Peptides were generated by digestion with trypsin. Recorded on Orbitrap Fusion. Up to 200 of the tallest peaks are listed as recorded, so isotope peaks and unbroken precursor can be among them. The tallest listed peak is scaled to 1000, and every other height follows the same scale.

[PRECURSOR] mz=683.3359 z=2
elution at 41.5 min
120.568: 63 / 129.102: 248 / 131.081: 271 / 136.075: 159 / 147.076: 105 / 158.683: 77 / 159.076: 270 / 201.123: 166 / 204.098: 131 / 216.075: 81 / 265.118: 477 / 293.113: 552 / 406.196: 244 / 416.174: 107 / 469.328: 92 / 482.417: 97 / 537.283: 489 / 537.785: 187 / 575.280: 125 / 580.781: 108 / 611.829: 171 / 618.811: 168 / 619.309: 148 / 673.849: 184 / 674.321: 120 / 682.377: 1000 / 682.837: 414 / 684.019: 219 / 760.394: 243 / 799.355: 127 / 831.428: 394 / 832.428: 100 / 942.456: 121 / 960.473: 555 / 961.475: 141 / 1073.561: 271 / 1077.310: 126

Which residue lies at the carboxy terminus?
K = lysine.

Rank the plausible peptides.
EYIEAGKDQQGK, probability 0.99

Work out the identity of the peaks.
960.473 = y9, 293.113 = b2, 537.283 = y10²⁺, 265.118 = a2, 831.428 = y8, 1073.561 = y10, 129.102 = y1-H2O, 406.196 = b3, 760.394 = y7, 537.785 = y10²⁺ isotope, 618.811 = y11²⁺, 136.075 = immonium Y, 619.309 = y11²⁺ isotope, 961.475 = y9 isotope, 575.280 = y5, 942.456 = y9-H2O, 674.321 = precursor-H2O²⁺, 832.428 = y8 isotope

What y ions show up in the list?
y5, y7, y8, y9, y10 and y11.